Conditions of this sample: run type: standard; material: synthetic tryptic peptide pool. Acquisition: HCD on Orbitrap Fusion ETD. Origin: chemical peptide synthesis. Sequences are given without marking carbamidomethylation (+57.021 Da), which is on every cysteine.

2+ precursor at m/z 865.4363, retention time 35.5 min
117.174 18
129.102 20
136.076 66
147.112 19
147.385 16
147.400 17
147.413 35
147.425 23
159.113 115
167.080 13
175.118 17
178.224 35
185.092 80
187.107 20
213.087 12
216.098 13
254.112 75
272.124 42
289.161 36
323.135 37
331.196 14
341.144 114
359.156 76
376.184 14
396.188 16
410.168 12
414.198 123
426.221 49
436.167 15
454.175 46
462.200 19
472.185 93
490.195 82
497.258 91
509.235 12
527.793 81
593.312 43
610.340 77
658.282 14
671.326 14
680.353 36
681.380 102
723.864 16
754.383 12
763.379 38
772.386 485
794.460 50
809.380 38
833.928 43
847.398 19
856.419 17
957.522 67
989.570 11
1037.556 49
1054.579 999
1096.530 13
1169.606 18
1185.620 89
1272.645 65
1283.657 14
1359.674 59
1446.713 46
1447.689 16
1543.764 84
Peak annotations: [(175.118, "y1"), (289.161, "y2"), (426.221, "y3"), (497.258, "y4"), (610.340, "y5"), (681.380, "y6"), (794.460, "y7"), (957.522, "y8"), (1054.579, "y9"), (527.793, "y9++"), (1185.620, "y10"), (593.312, "y10++"), (1272.645, "y11"), (1359.674, "y12"), (680.353, "y12++"), (1446.713, "y13"), (723.864, "y13++"), (1543.764, "y14"), (772.386, "y14++"), (187.107, "b2"), (1037.556, "y9-NH3"), (763.379, "y14-H2O++"), (658.282, "b7-H2O"), (159.113, "a2"), (167.080, "int. PS-H2O"), (185.092, "int. PS"), (254.112, "int. PSS-H2O"), (272.124, "int. PSS"), (359.156, "int. PSSS"), (490.195, "int. PSSSM"), (136.076, "immonium Y")]
Interpretation: SVPSSSMPYLALAHNR
Assignment confidence: confident
Formula: C75H120N22O23S | Theoretical neutral mass: 1728.8617 Da | Error: -2.1 ppm | Matched intensity: 77% | Bond coverage: 14 of 15 | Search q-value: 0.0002 | Measured neutral mass: 1728.858 Da